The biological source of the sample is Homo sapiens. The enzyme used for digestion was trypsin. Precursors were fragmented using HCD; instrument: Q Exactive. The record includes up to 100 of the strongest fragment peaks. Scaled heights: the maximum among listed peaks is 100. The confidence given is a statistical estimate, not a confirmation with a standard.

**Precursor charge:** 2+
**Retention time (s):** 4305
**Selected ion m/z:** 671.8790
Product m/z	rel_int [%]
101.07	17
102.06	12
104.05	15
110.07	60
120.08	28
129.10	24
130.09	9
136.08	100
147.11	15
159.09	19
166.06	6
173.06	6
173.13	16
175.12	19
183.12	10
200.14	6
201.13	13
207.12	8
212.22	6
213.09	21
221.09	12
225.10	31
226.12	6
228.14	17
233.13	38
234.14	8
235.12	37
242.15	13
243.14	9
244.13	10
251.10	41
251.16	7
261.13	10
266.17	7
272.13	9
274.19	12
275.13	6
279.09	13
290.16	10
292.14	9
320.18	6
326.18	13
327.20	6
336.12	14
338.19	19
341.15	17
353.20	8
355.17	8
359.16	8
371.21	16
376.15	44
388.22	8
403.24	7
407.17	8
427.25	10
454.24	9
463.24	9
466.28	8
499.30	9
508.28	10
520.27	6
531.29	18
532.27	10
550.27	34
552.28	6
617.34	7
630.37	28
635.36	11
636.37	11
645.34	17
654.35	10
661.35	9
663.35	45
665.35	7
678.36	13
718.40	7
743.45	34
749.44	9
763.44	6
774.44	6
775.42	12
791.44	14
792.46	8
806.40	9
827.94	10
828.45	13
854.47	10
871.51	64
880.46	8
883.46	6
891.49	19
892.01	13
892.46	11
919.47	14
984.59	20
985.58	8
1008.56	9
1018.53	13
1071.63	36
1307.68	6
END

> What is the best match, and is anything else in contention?
ALGETQLVQEVR - confident

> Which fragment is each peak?
101.07 = imm. Q, 102.06 = imm. E, 175.12 = y1, 242.15 = b3, 274.19 = y2, 403.24 = y3, 427.25 = y7-H2O²⁺, 454.24 = b5-H2O, 531.29 = y4, 630.37 = y5, 636.37 = y11²⁺, 743.45 = y6, 871.51 = y7

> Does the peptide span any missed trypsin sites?
No missed cleavages.

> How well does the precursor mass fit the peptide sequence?
The calculated m/z is 671.8699, so the error is +13.6 ppm.